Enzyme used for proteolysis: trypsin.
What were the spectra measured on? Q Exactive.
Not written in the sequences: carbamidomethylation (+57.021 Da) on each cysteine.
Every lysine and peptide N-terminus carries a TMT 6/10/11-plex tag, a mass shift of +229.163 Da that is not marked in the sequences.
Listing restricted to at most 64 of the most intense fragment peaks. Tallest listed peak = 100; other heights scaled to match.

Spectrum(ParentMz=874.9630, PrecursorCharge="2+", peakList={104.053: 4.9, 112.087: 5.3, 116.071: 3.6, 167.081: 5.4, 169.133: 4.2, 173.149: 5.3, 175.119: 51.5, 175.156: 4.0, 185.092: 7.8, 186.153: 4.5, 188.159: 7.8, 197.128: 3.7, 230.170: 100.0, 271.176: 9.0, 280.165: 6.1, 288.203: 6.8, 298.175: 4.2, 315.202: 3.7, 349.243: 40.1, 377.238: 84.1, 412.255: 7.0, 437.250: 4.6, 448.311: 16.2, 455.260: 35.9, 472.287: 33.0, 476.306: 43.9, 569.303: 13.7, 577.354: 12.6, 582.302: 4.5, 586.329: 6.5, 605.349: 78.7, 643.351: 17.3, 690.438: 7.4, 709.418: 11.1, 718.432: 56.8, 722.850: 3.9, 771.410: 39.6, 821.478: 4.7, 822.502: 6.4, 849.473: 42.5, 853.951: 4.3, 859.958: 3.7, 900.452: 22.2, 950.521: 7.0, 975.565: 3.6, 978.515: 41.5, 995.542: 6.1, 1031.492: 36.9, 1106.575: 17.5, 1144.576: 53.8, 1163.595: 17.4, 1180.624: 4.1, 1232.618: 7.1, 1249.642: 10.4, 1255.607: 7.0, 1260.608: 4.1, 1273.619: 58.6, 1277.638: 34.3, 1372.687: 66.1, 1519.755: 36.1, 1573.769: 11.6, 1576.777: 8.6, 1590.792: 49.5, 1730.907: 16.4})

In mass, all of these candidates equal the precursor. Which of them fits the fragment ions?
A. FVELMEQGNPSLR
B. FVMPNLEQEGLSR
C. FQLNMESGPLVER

A, that is, FVELMEQGNPSLR. Matched b and y fragment ions: 20 for A, 5 for B and 3 for C.

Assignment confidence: firm
Peak annotations: 175.119 (y1), 288.203 (y2), 472.287 (y4), 586.329 (y5), 643.351 (y6), 771.410 (y7), 900.452 (y8), 1031.492 (y9), 1144.576 (y10), 1273.619 (y11), 1372.687 (y12), 377.238 (b1), 476.306 (b2), 605.349 (b3), 718.432 (b4), 849.473 (b5), 978.515 (b6), 1106.575 (b7), 1163.595 (b8), 1277.638 (b9), 271.176 (y2-NH3), 455.260 (y4-NH3), 569.303 (y5-NH3), 1255.607 (y11-H2O), 1260.608 (b9-NH3), 349.243 (a1), 448.311 (a2), 577.354 (a3), 690.438 (a4), 821.478 (a5), 950.521 (a6), 1249.642 (a9), 167.081 (int(PS-H2O)), 185.092 (int(PS)), 280.165 (int(PSL-H2O)), 298.175 (int(PSL)), 104.053 (immonium M), 112.087 (immonium R-NH3), 230.170 (intact tag)